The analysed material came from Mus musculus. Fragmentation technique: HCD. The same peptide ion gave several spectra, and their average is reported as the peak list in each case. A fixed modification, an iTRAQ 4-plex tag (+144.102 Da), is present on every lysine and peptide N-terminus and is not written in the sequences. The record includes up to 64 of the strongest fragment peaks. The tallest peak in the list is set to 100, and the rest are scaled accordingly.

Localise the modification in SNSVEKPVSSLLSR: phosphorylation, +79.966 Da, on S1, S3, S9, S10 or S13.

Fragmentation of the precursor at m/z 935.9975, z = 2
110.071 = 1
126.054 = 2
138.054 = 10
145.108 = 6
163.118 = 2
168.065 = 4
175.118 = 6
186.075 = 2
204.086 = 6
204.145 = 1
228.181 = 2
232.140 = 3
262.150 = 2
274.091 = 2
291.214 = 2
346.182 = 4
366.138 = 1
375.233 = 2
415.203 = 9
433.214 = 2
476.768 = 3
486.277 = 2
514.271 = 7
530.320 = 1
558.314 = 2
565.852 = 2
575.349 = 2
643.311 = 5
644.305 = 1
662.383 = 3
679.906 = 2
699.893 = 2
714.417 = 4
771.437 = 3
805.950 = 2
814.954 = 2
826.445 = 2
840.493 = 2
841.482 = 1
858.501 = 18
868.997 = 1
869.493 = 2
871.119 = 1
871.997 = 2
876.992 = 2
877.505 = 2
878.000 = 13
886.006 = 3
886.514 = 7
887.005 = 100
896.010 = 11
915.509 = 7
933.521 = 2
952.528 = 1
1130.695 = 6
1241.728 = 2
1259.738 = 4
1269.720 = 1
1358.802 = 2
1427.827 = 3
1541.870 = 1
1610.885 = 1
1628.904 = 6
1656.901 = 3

ion(s): b1 at 232.140 and b2 at 346.182 | fits: S3 | does not fit: S1. The ion evidence from y8 at 858.501, y9 at 1130.695 and y10 at 1259.738 matches a modified S3 and not a modification on S9. Take y8 at 858.501, y9 at 1130.695 and y10 at 1259.738: this evidence fits S3 and not S10. The peptide is SNS[Phospho]VEKPVSSLLSR, with the modification on S3.

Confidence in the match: near certain, 99%
What each peak is:
precursor-H3PO4++: 887.005
y8: 858.501
b3-H3PO4: 415.203
b4-H3PO4: 514.271
b6-H3PO4: 915.509
cleaved tag: 145.108
y9: 1130.695
y1: 175.118
b5-H3PO4: 643.311
y12-H3PO4++: 714.417
y10: 1259.738
b2: 346.182
y6: 662.383
b1: 232.140
y12-H3PO4: 1427.827
y13-H3PO4++: 771.437
y9++: 565.852
y2: 262.150
y3: 375.233
y10-H2O: 1241.728
y11: 1358.802
y8-H2O: 840.493
y11++: 679.906
y5: 575.349
b11-H3PO4++: 699.893
a1: 204.145
y13-H3PO4: 1541.870
y8-H2O isotope: 841.482
b5-H3PO4 isotope: 644.305